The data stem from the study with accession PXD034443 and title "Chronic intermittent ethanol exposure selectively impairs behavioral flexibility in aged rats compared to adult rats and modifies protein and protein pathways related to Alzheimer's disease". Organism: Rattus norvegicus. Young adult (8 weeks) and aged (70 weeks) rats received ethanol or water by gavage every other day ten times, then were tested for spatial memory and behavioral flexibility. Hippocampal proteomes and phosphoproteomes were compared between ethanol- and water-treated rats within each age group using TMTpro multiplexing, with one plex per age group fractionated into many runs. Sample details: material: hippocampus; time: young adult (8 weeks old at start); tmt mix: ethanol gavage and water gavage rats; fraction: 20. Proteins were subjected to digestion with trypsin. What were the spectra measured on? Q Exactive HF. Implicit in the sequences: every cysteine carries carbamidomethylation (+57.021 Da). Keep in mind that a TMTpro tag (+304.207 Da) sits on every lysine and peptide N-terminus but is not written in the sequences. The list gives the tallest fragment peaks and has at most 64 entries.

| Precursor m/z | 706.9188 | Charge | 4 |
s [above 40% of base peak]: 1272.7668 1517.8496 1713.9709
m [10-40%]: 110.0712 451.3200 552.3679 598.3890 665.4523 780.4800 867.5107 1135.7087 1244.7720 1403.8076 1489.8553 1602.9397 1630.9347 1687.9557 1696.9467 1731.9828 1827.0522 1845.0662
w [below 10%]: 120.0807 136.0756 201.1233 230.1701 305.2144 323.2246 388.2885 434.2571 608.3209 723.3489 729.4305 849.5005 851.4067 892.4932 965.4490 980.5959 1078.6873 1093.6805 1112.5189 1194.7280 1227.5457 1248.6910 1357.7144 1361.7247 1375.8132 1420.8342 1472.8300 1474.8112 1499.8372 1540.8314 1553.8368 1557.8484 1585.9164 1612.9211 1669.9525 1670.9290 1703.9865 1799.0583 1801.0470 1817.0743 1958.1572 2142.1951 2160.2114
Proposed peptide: KNGGLGHMNITLLSDLTK, 99%
Molecular formula: C106[13C]21H217N27[15N]6O35S
Mass error: -0.0 ppm
Explained intensity: 82%
Observed mass: 2823.646 Da
Order not fixed by the main ion series: K1-L5
Peaks accounted for: 110.0712 (imm H) | 201.1233 (int LS) | 305.2144 (whole tag) | 434.2571 (y5^2) | 451.3200 (y1) | 552.3679 (y2) | 665.4523 (y3) | 780.4800 (y4) | 849.5005 (y5-H2O) | 867.5107 (y5) | 980.5959 (y6) | 1078.6873 (b5) | 1093.6805 (y7) | 1135.7087 (b6) | 1194.7280 (y8) | 1244.7720 (a7) | 1272.7668 (b7) | 1375.8132 (a8) | 1403.8076 (b8) | 1489.8553 (a9) | 1499.8372 (b9-H2O) | 1517.8496 (b9) | 1602.9397 (a10) | 1612.9211 (b10-H2O) | 1630.9347 (b10) | 1703.9865 (a11) | 1713.9709 (b11-H2O) | 1731.9828 (b11) | 1817.0743 (a12) | 1827.0522 (b12-H2O) | 1845.0662 (b12) | 1958.1572 (b13) | 2142.1951 (b15-H2O) | 2160.2114 (b15)